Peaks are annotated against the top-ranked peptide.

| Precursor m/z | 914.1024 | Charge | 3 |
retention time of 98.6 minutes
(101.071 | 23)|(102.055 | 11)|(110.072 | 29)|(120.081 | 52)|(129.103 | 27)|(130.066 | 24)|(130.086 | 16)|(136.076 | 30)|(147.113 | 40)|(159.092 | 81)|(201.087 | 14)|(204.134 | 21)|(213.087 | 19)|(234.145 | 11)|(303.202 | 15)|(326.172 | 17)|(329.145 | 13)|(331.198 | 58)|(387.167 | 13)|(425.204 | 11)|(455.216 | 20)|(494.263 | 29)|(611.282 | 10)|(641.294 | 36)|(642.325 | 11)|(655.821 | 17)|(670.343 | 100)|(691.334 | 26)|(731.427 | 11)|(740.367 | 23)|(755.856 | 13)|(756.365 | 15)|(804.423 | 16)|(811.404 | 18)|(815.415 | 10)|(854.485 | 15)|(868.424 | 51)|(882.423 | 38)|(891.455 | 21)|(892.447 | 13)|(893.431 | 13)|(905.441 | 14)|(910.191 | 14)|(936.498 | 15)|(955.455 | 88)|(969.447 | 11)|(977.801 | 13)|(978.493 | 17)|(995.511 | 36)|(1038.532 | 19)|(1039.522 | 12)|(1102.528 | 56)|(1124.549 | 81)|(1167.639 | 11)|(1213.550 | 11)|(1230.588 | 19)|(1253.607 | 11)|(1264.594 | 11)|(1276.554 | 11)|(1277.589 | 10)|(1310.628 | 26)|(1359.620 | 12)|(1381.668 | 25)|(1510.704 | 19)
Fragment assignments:
immonium Q	101.071
immonium E	102.055
immonium F	120.081
y1-H2O	129.103
y1-NH3	130.086
immonium Y	136.076
y1	147.113
immonium W	159.092
internal AE	201.087
internal PD	213.087
y2	234.145
internal PDI	326.172
internal AEQ	329.145
y3	331.198
internal EWA	387.167
internal PDIE	455.216
y4	494.263
y5	641.294
b10++	655.821
b5	670.343
b11++	691.334
y6	740.367
b12++	755.856
y8-CH4SO	804.423
y7	811.404
y8	868.424
b7	882.423
y9-CH4SO	891.455
b14++	893.431
y9	955.455
b8-NH3	978.493
b8	995.511
y10-CH4SO	1038.532
y10	1102.528
b9	1124.549
y11-NH3	1213.550
y11	1230.588
b10	1310.628
y12	1359.620
b11	1381.668
b12	1510.704
Match: ARQWQPDIEWAEQFSGAVM[Oxidation]YPSK
Chance of being right: 99%
Modifications: oxidation on M19 | Calculated mass: 2739.2751 Da | Mass error: +3.7 ppm | Bonds covered: 17 of 22 | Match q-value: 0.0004 | Protein: NADH dehydrogenase [ubiquinone] iron-sulfur protein 2, mitochondrial (Ndufs2, Q91WD5) | Position in protein: 34-56 | Precursor neutral mass: 2739.285 Da | Cleavage: one end was not made by the enzyme | Stretches of unproven order: A1-Q5, P6-D7

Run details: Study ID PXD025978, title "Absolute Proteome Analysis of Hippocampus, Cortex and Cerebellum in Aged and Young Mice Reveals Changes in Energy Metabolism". Sample: Mus musculus. Sample details: strain: C57BL/10J; extract: SDS lysate, MED FASP LysC and trypsin digest. Digestion of the proteins employed trypsin. Fragmentation was carried out by HCD, with Q Exactive HF as the instrument.